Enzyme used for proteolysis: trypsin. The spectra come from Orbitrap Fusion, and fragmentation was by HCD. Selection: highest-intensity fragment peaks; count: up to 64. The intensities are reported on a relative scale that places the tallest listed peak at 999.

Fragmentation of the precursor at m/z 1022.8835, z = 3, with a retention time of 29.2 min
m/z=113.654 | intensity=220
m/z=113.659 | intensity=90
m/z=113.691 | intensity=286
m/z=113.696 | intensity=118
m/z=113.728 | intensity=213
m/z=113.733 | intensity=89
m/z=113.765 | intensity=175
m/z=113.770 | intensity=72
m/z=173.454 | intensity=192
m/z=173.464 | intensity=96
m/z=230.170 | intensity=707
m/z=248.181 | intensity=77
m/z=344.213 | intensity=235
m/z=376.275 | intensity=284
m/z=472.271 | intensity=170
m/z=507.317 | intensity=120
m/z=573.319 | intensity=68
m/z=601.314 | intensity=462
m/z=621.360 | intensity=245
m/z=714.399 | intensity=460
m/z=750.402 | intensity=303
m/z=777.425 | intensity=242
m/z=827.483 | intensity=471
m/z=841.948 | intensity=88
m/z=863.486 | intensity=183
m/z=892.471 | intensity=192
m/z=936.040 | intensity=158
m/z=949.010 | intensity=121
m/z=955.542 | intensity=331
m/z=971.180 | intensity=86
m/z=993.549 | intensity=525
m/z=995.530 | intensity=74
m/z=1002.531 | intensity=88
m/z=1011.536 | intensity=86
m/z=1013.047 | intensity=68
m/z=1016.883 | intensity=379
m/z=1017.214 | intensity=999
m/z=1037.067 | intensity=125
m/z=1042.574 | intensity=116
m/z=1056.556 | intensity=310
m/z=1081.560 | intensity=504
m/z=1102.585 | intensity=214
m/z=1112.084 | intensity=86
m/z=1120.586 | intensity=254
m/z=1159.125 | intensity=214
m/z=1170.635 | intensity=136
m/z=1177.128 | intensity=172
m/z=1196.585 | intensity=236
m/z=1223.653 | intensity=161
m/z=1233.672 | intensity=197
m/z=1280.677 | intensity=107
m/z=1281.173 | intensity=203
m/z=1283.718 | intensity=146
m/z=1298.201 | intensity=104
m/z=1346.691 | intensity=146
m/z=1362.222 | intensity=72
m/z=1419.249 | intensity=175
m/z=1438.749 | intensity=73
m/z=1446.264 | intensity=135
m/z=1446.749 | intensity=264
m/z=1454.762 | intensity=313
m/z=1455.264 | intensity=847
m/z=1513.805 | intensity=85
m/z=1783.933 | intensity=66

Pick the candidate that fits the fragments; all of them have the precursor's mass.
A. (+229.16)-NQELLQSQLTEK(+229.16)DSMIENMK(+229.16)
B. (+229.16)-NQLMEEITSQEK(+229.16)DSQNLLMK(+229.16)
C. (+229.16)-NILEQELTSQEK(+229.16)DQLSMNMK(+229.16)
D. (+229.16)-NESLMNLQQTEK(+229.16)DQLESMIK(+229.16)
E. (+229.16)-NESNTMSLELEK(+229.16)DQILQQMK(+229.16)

A, peptide (+229.16)-NQELLQSQLTEK(+229.16)DSMIENMK(+229.16). Totals of matched b and y ions: 36 for A, 7 for B, 11 for C, 4 for D and 5 for E.

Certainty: 99%
Peak annotations:
m/z 230.170: tag ion
m/z 344.213: b1+
m/z 376.275: y1+
m/z 472.271: b2+
m/z 507.317: y2+
m/z 573.319: a3+
m/z 601.314: b3+
m/z 621.360: y3+
m/z 714.399: b4+
m/z 750.402: y4+
m/z 777.425: y9++
m/z 827.483: b5+
m/z 841.948: y10++
m/z 863.486: y5+
m/z 892.471: y11++
m/z 936.040: b12++
m/z 949.010: y12++
m/z 955.542: b6+
m/z 993.549: b13++
m/z 1013.047: y13++
m/z 1016.883: precursor-H2O+++
m/z 1017.214: precursor-NH3+++
m/z 1037.067: b14++
m/z 1042.574: b7+
m/z 1056.556: y14++
m/z 1081.560: y7+
m/z 1102.585: b15++
m/z 1112.084: y15-NH3++
m/z 1120.586: y15++
m/z 1159.125: b16++
m/z 1170.635: b8+
m/z 1177.128: y16++
m/z 1196.585: y8+
m/z 1223.653: b17++
m/z 1233.672: y17++
m/z 1280.677: b18++
m/z 1281.173: b18++ isotope
m/z 1283.718: b9+
m/z 1298.201: y18++
m/z 1362.222: y19++
m/z 1513.805: b11+
m/z 1783.933: y11+